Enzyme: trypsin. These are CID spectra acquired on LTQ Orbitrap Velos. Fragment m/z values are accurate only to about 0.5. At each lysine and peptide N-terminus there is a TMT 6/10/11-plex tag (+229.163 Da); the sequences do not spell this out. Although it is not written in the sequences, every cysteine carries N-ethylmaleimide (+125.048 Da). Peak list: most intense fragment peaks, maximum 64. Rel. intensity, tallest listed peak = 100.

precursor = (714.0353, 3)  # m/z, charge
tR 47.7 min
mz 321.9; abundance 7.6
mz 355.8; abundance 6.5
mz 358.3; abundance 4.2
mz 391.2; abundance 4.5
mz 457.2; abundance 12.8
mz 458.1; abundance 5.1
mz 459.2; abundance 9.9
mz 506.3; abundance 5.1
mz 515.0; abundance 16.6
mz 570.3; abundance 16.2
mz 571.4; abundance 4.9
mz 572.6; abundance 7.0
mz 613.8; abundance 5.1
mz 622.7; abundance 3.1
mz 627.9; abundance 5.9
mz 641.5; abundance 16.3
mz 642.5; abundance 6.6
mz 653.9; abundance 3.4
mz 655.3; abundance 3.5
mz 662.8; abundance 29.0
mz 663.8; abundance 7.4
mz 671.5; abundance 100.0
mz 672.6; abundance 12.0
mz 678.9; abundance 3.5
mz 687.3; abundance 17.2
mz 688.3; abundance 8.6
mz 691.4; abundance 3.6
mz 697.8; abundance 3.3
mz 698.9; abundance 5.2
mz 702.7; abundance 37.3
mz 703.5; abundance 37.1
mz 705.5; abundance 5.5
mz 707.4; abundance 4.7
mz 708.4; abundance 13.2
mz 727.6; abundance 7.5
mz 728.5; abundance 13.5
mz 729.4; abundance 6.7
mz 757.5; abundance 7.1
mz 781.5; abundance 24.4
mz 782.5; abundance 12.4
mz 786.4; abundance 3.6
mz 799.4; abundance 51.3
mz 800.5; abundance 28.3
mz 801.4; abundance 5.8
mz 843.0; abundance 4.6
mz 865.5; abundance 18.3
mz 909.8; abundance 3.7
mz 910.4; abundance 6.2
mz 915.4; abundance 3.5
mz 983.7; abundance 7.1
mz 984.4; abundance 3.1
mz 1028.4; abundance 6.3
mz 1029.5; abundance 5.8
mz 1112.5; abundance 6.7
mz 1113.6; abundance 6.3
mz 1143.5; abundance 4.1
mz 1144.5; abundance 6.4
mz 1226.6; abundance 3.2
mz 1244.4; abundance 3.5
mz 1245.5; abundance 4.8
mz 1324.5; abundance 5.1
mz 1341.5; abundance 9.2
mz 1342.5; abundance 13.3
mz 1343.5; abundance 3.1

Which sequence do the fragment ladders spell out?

For the precursor at m/z 714.0353 in charge state 3+, the neutral mass is 2139.084 Da.

y ladder (C-terminus first), start = water + proton (19.018):
y ion 459.2: +440.2 = residues not identified by this step
y ion 687.3: +228.1 = C(+125.05)
y ion 1028.4: +341.1 = a gap that could be C(+125.05) + L/I
y ion 1143.5: +115.1 = D
y ion 1244.4: +100.9 = T
y ion 1341.5: +97.1 = P
From the last y ion to the whole peptide (MH+): 798.6 = residues not identified by this step

b fragments, read from the N-terminus, starting with one proton (1.007):
b1 358.3: +357.3 = Q with the terminal +229.16
b2 457.2: +98.9 = V
b3 570.3: +113.1 = L/I
b4 641.5: +71.2 = A
b5 728.5: +87.0 = S
b6 799.4: +70.9 = A
b ion 1112.5: +313.1 = residues not identified by this step
b ion 1226.6: +114.1 = N

Across the two ladders, b 1226.6 to the complement of y 687.3: 227.2 = a gap that could be A + R, or L/I + N, or Q + V

So far the sequence reads QVLASAPTDN(227.2 Da)C(440.2 Da), with masses in place of the unread parts. Read L as L or I.

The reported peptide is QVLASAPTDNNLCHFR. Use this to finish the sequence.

NL accounts for the 227.2 gap (calc. 227.127).
HFR accounts for the 440.2 gap (calc. 440.228).
The whole peptide comes to 2139.073 Da, against 2139.084 measured.

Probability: 99%
Assigned peaks: 358.3 = b1, 457.2 = b2, 458.1 = b2 isotope, 459.2 = y3, 515.0 = y7^2+, 570.3 = b3, 571.4 = b3 isotope, 622.7 = y9^2+, 641.5 = b4, 642.5 = b4 isotope, 671.5 = y10^2+, 687.3 = y4, 688.3 = y4 isotope, 708.4 = p-18^3+, 727.6 = b12^2+, 728.5 = b5, 729.4 = b5 isotope, 781.5 = b6-18, 782.5 = b6-18 isotope, 799.4 = b6, 983.7 = b15^2+, 1028.4 = y7, 1112.5 = b9, 1143.5 = y8, 1226.6 = b10, 1244.4 = y9, 1341.5 = y10